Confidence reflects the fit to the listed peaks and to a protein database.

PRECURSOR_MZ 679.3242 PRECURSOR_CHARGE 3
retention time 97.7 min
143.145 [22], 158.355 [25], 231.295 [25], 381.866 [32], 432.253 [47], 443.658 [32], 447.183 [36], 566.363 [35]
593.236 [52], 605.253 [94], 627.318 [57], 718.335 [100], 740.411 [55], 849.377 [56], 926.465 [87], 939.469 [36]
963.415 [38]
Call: RN[+0.9840]VGQAIADFNMIEEGDR [70%]; or RNVGQ[+0.9840]AIADFNMIEEGDR [15%]; or none of these [15%]
The fragments leave the site open.
Precursor neutral mass: 2034.951 Da
Fragment assignments (first sequence): 605.253 y5, 627.318 b6, 718.335 y6, 740.411 b7, 849.377 y7, 926.465 b9, 963.415 y8

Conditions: Peptides were generated by digestion with trypsin. MS instrument: Q Exactive | fragmentation: HCD.